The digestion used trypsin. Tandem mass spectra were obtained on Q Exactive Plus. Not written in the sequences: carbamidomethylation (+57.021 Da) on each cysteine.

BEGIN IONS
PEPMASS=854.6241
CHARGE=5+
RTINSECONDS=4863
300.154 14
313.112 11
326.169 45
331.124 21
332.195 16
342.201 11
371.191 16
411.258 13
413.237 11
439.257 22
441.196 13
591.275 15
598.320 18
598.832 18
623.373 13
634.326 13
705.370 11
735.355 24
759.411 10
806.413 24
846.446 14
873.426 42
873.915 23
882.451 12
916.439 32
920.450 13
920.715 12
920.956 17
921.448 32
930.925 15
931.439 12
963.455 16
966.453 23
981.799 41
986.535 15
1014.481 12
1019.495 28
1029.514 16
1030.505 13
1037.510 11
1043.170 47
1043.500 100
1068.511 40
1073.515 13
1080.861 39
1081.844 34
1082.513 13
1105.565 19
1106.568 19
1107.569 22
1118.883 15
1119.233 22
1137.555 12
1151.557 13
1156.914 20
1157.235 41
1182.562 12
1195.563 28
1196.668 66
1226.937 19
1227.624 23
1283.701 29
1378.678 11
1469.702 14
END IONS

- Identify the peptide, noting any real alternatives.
  FLAGSDPIDILAIGSCHIDKTIADFEGSEKFDTASCLVR
Conf.: 0.99
Alternative assignments: none found

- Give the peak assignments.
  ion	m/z
y28^3 M+1	1043.500
y28^3	1043.170
internal-DPI	326.169
y15^2	873.426
y26^3	981.799
y9	1068.511
y29^3	1080.861
b9	916.439
y8	921.448
y27^3	1019.495
y7	806.413
y13^2	735.355
y17^2	966.453
internal-PIDI	439.257
internal-AGSD	331.124
y31^3	1156.914
y33^3	1226.937
b10	1029.514
b3	332.195
b6	591.275
y16^2	930.925
y13	1469.702
internal-IAD	300.154
y5	634.326
y19^2	1073.515
internal-PIDILA	623.373
internal-DPID	441.196
y18-NH3^2	1014.481
y20^2	1137.555
internal-IDI	342.201
y6	705.370
internal-DILA	413.237